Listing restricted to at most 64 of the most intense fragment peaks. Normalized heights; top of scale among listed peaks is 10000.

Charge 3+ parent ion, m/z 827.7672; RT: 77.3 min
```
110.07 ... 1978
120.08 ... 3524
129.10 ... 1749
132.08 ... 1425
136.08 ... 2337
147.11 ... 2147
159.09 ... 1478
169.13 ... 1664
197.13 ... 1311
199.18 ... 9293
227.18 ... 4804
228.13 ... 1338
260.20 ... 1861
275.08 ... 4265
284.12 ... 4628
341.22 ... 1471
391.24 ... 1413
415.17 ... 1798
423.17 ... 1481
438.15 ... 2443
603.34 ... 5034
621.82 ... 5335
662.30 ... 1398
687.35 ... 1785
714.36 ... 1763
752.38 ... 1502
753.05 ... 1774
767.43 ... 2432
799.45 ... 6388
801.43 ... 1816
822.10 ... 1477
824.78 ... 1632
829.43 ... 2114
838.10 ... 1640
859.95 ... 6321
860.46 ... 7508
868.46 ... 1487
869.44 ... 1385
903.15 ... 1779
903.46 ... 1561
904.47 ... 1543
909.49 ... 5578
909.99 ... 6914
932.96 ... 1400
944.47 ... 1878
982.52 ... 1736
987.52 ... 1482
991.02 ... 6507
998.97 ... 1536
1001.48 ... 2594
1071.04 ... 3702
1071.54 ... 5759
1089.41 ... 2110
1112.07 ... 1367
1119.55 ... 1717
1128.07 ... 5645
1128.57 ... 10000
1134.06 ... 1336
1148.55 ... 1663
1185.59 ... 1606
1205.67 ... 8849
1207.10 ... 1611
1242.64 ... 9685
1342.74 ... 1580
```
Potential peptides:
1) ILNC(cam)YVTQFHPPHIEIQMLK, 0.99
Molecular formula: C114H177N29O29S2 | Calculated monoisotopic mass: 2480.2708 Da | Explained intensity: 63% | Cleavages seen: 11 of 19 | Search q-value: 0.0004 | Protein match: Beta-2-microglobulin (B2m, P01887) | Position in protein: 42-61 | Organism: Mus musculus | Measured neutral mass: 2480.280 Da | Termini: one end was not made by the enzyme | Stretches of unproven order: T7-F9, P12-Q17
Annotated peaks: 147.11 -> y1, 260.20 -> y2, 391.24 -> y3, 1205.67 -> y10, 603.34 -> y10++, 1342.74 -> y11, 859.95 -> y14++, 909.49 -> y15++, 991.02 -> y16++, 1071.04 -> y17++, 714.36 -> y17+++, 1128.07 -> y18++, 752.38 -> y18+++, 227.18 -> b2, 341.22 -> b3, 687.35 -> b11++, 129.10 -> y1-H2O, 982.52 -> y16-NH3++, 1119.55 -> y18-NH3++, 199.18 -> a2, 822.10 -> precursor-NH3+++, 228.13 -> internal LN, 275.08 -> internal NC(cam), 423.17 -> internal C(cam)YV, 438.15 -> internal NC(cam)Y, 110.07 -> Imm-H, 120.08 -> Imm-F, 136.08 -> Imm-Y, 860.46 -> y14++ 13C, 909.99 -> y15++ 13C, 1071.54 -> y17++ 13C, 1128.57 -> y18++ 13C

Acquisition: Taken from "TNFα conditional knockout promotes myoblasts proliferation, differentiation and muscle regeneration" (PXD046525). Sample source (organism): Mus musculus. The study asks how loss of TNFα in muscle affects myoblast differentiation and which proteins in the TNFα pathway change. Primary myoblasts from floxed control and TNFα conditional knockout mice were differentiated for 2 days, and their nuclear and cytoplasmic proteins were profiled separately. Experimental condition: material: primary myoblasts; genotype: floxed control (Tnf flox); time: 2 days differentiation; extract: cytoplasmic protein fraction. Cleaved with trypsin. Precursors were fragmented using HCD; instrument: Orbitrap Exploris 480.